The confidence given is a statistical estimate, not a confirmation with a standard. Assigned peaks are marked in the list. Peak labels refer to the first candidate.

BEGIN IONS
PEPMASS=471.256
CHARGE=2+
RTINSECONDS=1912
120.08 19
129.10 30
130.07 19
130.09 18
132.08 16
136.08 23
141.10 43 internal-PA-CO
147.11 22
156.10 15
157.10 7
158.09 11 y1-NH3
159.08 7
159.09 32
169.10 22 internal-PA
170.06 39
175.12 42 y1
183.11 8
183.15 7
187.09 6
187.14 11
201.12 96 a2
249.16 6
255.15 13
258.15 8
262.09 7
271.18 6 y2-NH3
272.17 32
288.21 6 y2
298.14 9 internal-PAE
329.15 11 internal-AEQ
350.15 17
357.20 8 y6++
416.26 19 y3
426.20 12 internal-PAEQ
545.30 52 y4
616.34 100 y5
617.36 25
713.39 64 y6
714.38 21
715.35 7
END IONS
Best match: DIPAEQIR, 99%
Elemental formula: C40H68N12O14
Cleavages seen: 6 of 7
From protein: Guanosine-5'-triphosphate,3'-diphosphate pyrophosphatase (gppA, B4F1V2)
Residues: 73-80
Protein's organism: Proteus mirabilis
Precursor neutral mass: 940.497 Da

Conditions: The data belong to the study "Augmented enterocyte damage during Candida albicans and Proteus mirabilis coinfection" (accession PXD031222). The study's record names Candida albicans and Proteus mirabilis HI4320. The sample: strain: HI4320; medium: KBM cell culture medium; treatment: none (unconditioned medium); time: 5 h. The protease used was trypsin. Tandem mass spectra were obtained on Q Exactive HF.